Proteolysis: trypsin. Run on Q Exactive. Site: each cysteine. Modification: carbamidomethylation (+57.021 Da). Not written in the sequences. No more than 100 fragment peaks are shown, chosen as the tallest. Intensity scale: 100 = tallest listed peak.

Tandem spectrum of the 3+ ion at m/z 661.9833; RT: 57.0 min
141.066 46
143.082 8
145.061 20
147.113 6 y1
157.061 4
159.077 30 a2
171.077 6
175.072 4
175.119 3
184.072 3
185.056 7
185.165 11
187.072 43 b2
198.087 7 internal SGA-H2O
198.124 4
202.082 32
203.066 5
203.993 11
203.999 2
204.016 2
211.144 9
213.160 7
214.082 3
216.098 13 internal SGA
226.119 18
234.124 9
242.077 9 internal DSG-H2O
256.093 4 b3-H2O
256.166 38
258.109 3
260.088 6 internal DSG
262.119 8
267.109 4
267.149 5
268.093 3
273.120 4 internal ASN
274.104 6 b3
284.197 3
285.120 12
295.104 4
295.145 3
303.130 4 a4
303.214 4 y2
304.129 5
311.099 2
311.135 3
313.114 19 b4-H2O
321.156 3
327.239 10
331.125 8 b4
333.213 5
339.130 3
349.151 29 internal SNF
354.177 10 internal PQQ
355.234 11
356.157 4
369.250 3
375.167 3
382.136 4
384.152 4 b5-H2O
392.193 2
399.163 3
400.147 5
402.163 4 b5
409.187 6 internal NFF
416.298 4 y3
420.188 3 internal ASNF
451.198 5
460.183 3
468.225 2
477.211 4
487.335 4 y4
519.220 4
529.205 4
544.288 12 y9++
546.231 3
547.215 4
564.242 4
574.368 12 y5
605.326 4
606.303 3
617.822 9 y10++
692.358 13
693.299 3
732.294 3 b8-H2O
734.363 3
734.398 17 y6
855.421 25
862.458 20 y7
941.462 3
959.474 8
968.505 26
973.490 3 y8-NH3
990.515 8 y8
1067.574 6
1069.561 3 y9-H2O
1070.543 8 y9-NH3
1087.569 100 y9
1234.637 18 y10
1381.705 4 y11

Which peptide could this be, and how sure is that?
{"ADSGASNFFPQQCSALRK": "99%"}

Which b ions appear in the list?
b2, b3, b4 and b5.

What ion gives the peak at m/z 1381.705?
The ion y11 accounts for m/z 1381.705: the last 11 residues (FFPQQCSALRK), charge 1+.

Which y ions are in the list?
y1, y2, y3, y4, y5, y6, y7, y8, y9, y10 and y11.

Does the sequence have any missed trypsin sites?
Missed after R17; count 1.